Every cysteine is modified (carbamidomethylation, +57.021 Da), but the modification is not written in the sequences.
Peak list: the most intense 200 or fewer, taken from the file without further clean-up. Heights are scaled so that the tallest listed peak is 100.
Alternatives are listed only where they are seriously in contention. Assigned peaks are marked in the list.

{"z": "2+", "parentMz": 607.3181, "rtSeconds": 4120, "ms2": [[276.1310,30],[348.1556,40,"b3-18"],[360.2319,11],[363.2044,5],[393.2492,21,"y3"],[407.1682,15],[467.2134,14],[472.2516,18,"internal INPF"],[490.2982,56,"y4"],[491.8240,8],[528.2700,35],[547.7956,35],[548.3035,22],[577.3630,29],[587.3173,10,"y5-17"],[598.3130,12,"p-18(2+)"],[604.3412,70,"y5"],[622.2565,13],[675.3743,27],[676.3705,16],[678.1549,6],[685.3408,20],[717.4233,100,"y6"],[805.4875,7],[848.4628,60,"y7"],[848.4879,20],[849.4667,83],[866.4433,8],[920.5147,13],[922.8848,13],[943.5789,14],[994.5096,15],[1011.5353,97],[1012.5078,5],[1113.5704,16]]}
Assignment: TTYMINPFVK
P(correct): 99%
Modified residues: none
Theoretical neutral mass: 1212.6213 Da
Precursor error: +0.3 ppm
Explained intensity: 40%
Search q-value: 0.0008
From protein: Porin (SAMN05444388_101124, A0A1M5FVJ1)
Taxon: Flavobacterium johnsoniae
Measured neutral mass: 1212.622 Da
Order not shown by the fragments: T1-Y3, F8-K10

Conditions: Sample: Flavobacterium johnsoniae. Conditions of this sample: medium: CYE medium. enzyme=trypsin. Note that the instrument was timsTOF Pro.